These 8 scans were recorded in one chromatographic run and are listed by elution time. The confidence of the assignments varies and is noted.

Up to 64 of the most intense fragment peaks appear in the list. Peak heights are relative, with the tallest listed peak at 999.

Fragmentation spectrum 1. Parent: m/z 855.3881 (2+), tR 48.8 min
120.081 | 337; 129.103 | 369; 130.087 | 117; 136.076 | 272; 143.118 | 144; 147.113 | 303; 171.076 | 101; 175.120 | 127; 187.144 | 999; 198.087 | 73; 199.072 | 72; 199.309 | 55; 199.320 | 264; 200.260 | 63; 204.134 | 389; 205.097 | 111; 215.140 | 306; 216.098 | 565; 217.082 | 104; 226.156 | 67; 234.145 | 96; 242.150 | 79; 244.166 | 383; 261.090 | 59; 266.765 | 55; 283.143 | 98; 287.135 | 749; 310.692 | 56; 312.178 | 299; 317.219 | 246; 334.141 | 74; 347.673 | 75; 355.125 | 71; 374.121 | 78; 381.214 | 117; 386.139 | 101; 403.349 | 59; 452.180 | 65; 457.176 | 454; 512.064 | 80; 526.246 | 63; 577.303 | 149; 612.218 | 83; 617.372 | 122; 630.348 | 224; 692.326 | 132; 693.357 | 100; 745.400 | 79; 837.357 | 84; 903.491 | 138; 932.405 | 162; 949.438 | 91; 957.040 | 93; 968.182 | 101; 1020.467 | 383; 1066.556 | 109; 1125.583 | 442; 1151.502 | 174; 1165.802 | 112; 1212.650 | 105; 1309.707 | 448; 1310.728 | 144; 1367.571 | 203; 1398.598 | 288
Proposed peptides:
* TLQSEMAQQ[+0.9840]DEMIGK | highly likely
* TLQSEMAQ[+0.9840]QDEMIGK | less likely
Fragment matches, assuming the first: 129.103 = y1-H2O; 130.087 = y1-NH3; 147.113 = y1; 187.144 = a2; 204.134 = y2; 215.140 = b2; 317.219 = y3; 374.121 = internal-Q[+0.9840]DE; 577.303 = y5; 692.326 = y6; 932.405 = y8-NH3; 949.438 = y8; 1020.467 = y9; 1151.502 = y10; 1367.571 = y12

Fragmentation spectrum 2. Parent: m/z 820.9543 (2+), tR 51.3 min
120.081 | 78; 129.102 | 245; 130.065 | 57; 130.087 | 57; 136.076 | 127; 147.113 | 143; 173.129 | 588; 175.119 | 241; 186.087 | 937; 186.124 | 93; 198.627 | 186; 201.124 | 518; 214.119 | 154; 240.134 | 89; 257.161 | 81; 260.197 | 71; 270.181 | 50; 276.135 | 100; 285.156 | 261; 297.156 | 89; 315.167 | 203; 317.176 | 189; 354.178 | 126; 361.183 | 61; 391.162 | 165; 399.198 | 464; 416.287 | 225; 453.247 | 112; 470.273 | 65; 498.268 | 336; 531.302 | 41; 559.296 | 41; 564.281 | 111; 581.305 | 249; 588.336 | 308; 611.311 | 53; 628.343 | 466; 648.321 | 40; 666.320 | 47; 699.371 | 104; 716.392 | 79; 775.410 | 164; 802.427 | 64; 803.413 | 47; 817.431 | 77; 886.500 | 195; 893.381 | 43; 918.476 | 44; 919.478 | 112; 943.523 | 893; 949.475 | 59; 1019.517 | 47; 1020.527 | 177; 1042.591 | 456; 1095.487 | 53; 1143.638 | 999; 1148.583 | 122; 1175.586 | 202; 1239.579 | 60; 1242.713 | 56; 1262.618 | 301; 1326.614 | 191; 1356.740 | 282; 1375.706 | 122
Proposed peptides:
* [+57.0215]-AGVNVTVGGLQGDGVLK | more likely than not
Fragment matches: 129.102 = y1-H2O; 130.087 = y1-NH3; 147.113 = y1; 173.129 = internal-VT-CO; 186.087 = b2; 186.124 = internal-VN-CO; 201.124 = internal-VT; 214.119 = internal-VN; 257.161 = a3; 260.197 = y2; 270.181 = internal-GVL; 285.156 = b3; 297.156 = internal-NVT-H2O; 315.167 = internal-NVT; 399.198 = b4; 416.287 = y4; 470.273 = a5; 498.268 = b5; 581.305 = b6-H2O; 588.336 = y6; 699.371 = y7-NH3; 716.392 = y7; 886.500 = y9; 943.523 = y10; 1042.591 = y11; 1143.638 = y12; 1242.713 = y13; 1356.740 = y14

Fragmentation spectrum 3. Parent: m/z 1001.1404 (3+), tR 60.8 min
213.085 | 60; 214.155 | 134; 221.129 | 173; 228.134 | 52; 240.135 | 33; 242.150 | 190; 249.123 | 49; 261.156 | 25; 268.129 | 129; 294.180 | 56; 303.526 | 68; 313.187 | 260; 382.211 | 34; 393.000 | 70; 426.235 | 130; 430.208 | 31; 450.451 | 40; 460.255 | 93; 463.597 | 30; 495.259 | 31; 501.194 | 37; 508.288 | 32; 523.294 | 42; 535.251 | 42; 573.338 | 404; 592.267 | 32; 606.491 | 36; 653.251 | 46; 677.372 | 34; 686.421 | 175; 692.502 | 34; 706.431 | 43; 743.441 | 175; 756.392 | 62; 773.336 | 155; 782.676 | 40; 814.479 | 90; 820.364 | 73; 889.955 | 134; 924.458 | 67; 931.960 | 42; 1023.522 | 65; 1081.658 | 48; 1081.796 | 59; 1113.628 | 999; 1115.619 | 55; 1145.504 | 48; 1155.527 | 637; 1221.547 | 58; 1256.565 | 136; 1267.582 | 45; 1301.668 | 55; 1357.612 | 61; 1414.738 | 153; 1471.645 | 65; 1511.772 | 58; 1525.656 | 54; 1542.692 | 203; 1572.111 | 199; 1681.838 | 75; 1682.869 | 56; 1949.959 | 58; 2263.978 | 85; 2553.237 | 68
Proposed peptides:
* DGSSGPP[+15.9949]GPMGP[+15.9949]PGPP[+15.9949]GPP[+15.9949]GMP[+15.9949]SVQLPTISR | less likely
* DGSSGPPGPM[+15.9949]GPP[+15.9949]GPP[+15.9949]GPP[+15.9949]GMP[+15.9949]SVQLPTISR | less likely
Fragment matches, assuming the first: 268.129 = internal-GPP[+15.9949]; 501.194 = b6; 535.251 = internal-P[+15.9949]PGPP[+15.9949]G; 573.338 = y5; 653.251 = b8-H2O; 686.421 = y6; 756.392 = y14 2+; 814.479 = y7; 889.955 = y17 2+; 1023.522 = y20 2+; 1113.628 = y10; 1414.738 = y13; 1511.772 = y14; 1681.838 = y16

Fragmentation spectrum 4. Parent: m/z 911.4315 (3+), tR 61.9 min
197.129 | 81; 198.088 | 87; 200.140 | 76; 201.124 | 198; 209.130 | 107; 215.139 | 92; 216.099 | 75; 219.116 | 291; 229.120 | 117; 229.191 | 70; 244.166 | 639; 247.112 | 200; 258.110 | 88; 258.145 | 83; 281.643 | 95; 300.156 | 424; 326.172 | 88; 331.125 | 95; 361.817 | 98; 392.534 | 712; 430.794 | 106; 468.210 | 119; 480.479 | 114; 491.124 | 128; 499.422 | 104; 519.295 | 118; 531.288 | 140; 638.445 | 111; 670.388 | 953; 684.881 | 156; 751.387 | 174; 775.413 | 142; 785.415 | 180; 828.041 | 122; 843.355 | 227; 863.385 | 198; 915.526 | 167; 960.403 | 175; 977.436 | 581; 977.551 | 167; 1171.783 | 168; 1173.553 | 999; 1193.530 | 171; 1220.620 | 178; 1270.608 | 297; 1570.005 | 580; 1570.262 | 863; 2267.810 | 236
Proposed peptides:
* ALDLNC[+57.0215]QAVFTDNPPVNNN[+0.9840]DQFPK | about even
* ALDLNC[+57.0215]QAVFTDNPPVNN[+0.9840]NDQFPK | less likely
Fragment matches, assuming the first: 244.166 = y2; 300.156 = b3; 331.125 = internal-TDN; 519.295 = y4; 863.385 = y7; 960.403 = y8-NH3; 977.436 = y8; 1173.553 = y10; 1270.608 = y11

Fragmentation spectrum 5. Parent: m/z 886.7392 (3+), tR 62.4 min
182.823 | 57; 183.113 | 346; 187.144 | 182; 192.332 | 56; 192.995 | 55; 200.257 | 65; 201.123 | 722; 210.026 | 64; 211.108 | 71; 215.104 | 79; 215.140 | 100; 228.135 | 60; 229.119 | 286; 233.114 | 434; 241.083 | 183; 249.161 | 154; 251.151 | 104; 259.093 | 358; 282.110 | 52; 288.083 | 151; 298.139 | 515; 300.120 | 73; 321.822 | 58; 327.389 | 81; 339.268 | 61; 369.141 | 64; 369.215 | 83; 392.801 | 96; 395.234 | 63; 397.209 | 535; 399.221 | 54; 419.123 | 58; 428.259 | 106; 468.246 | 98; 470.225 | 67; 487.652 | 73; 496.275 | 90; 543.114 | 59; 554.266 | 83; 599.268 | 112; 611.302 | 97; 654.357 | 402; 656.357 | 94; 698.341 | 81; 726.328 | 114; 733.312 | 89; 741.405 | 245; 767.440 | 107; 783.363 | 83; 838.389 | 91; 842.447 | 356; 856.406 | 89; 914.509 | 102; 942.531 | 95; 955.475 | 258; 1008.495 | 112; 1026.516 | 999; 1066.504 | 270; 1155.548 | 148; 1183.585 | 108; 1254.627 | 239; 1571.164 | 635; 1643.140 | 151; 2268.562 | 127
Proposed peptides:
* EVPSN[+0.9840]GLEKEVAPAEVVDDGMEEVD | highly likely
Fragment matches: 201.123 = a2; 211.108 = b2-H2O; 215.104 = y2-H2O; 229.119 = b2; 233.114 = y2; 282.110 = internal-PSN[+0.9840]-H2O; 288.083 = internal-DDG; 298.139 = internal-PAE; 300.120 = internal-PSN[+0.9840]; 397.209 = internal-EVAP; 419.123 = internal-DDGM; 470.225 = internal-PSN[+0.9840]GL; 496.275 = internal-PAEVV; 599.268 = internal-PSN[+0.9840]GLE; 611.302 = internal-PAEVVD; 698.341 = b7; 955.475 = b9; 1066.504 = b10-H2O; 1183.585 = b11; 1254.627 = b12

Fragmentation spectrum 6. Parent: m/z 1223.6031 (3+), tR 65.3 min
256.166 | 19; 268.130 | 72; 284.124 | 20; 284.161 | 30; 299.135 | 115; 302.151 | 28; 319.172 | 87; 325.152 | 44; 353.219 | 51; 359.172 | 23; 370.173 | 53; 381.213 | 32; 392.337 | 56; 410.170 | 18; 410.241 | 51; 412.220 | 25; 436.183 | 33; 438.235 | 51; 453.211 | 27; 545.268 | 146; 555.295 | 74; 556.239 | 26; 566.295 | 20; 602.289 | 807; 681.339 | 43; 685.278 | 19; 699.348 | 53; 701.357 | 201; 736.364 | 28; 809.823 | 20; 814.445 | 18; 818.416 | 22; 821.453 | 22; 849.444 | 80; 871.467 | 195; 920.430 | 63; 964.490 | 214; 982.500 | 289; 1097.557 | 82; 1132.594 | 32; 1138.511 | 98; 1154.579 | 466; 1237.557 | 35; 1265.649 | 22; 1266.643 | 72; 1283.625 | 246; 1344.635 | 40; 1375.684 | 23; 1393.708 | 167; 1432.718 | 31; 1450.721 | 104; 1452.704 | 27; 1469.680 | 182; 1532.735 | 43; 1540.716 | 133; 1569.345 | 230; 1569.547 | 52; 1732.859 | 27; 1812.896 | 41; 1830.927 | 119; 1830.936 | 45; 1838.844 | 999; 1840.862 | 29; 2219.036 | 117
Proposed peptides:
* GPFGPVGSP[+15.9949]GLP[+15.9949]GIQGPP[+15.9949]GLP[+15.9949]GQAGEEGPEGLVGPEGSR | more likely than not
Fragment matches: 268.130 = internal-GPP[+15.9949]; 284.124 = internal-EGP; 284.161 = internal-P[+15.9949]GL; 299.135 = internal-P[+15.9949]GQ; 302.151 = b3; 319.172 = y3; 325.152 = internal-GPP[+15.9949]G; 359.172 = b4; 370.173 = internal-P[+15.9949]GQA; 381.213 = internal-PP[+15.9949]GL; 412.220 = internal-P[+15.9949]GIQ; 545.268 = y5; 555.295 = b6; 556.239 = internal-P[+15.9949]GQAGE; 566.295 = internal-P[+15.9949]GIQGP; 602.289 = y6; 681.339 = b8-H2O; 699.348 = b8; 701.357 = y7; 814.445 = y8; 871.467 = y9; 964.490 = b11-H2O; 982.500 = b11; 1097.557 = y11; 1154.579 = y12; 1265.649 = b14; 1283.625 = y13; 1375.684 = b15-H2O; 1393.708 = b15; 1432.718 = b16-H2O; 1450.721 = b16; 1469.680 = y15; 1540.716 = y16; 1830.936 = b20; 1838.844 = y19; 2219.036 = y23

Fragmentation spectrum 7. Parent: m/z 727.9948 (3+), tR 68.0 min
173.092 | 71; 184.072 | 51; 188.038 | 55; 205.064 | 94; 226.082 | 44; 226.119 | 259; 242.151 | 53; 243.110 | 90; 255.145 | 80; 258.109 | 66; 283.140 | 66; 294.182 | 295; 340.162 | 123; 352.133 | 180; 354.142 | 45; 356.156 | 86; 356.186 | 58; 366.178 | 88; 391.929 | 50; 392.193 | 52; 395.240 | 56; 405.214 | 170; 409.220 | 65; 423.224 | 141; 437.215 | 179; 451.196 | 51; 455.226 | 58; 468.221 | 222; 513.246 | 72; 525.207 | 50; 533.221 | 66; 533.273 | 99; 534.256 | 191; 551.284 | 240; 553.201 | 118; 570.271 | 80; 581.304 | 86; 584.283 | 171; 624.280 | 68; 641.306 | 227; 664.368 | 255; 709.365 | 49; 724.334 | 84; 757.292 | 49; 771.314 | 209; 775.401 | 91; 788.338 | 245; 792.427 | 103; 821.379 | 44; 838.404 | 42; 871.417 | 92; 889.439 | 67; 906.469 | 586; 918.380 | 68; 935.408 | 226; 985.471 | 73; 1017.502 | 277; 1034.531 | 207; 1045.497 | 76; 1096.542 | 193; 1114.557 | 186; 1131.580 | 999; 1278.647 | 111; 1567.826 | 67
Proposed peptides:
* ATS[+79.9663]NVFGM[+15.9949]FPQNQIQEFK | highly likely
Fragment matches: 173.092 = b2; 205.064 = internal-GM[+15.9949]; 226.119 = internal-PQ; 242.151 = internal-QI; 243.110 = internal-QN; 258.109 = internal-QE; 294.182 = y2; 340.162 = internal-PQN; 352.133 = internal-FGM[+15.9949]; 356.156 = b4-H3PO4; 405.214 = y3-H2O; 423.224 = y3; 455.226 = b5-H3PO4; 468.221 = internal-PQNQ; 525.207 = a5; 533.273 = y4-H2O; 534.256 = y4-NH3; 551.284 = y4; 553.201 = b5; 581.304 = internal-PQNQI; 664.368 = y5; 709.365 = internal-PQNQIQ; 757.292 = b7; 775.401 = y6-NH3; 792.427 = y6; 889.439 = y7-NH3; 906.469 = y7; 1017.502 = y8-NH3; 1034.531 = y8; 1114.557 = y9-NH3; 1131.580 = y9; 1278.647 = y10

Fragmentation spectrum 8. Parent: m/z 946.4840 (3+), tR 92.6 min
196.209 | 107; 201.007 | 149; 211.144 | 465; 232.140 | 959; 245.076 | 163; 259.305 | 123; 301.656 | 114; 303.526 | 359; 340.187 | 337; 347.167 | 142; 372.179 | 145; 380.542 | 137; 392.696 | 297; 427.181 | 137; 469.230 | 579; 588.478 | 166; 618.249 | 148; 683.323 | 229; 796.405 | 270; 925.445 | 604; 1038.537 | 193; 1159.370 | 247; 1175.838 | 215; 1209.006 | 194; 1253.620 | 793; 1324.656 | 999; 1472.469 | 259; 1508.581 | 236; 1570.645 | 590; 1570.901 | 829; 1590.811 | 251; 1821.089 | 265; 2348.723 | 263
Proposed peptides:
* PIEELFVQSIDELASQIELAHQN[+0.9840]GR | highly likely
Fragment matches: 211.144 = b2; 232.140 = y2; 245.076 = internal-DE; 340.187 = b3; 347.167 = y3; 372.179 = internal-IEE; 469.230 = b4; 683.323 = y6; 796.405 = y7; 925.445 = y8; 1038.537 = y9; 1253.620 = y11; 1324.656 = y12

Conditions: The sample was taken from Schistosoma mansoni. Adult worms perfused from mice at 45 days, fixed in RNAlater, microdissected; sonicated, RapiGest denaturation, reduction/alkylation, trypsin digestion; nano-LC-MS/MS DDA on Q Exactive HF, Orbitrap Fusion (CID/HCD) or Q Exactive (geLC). Experimental condition: material: esophageal fragment; time: adult, 45 days after mouse infection. Enzyme: trypsin.